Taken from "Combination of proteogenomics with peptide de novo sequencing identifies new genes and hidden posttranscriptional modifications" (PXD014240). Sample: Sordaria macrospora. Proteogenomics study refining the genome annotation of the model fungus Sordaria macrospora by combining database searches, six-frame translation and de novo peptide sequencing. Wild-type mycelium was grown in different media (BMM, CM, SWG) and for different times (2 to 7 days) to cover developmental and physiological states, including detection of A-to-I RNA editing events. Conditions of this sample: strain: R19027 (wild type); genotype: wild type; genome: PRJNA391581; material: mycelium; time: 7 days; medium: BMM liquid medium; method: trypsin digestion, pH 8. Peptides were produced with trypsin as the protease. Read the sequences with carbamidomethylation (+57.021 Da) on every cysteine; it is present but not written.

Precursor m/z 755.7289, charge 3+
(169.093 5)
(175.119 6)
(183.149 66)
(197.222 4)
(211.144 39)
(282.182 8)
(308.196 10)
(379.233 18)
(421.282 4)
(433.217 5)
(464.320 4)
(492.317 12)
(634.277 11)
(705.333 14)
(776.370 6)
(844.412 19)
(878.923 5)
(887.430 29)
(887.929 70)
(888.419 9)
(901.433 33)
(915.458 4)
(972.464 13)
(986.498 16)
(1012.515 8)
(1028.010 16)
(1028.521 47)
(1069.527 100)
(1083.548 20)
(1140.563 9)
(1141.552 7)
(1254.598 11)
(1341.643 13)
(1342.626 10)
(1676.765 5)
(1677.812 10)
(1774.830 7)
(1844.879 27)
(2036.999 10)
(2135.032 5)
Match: LPPIAPPTHSNAPAGPLSENER, 99%
PTMs: none; Molecular formula: C99H157N29O32; Bond coverage: 13 of 21; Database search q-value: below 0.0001; Protein: Uncharacterized protein (SMACR_07182, A0A8S8ZNW8); Precursor neutral mass: 2264.165 Da; Order not shown by the fragments: L1-P2, P6-H9, P16-L17, S18-E21
Labelled peaks:
  175.119 y1
  634.277 y5
  844.412 y7
  901.433 y8
  972.464 y9
  1069.527 y10
  1140.563 y11
  1254.598 y12
  1341.643 y13
  887.430 y17++
  1844.879 y18
  1028.010 y20++
  211.144 b2
  308.196 b3
  421.282 b4
  492.317 b5
  878.923 y17-NH3++
  2036.999 y20-H2O
  2135.032 y21-NH3
  183.149 a2
  464.320 a5
  282.182 int(PIA)
  379.233 int(PPIA)
  433.217 int(PPTH)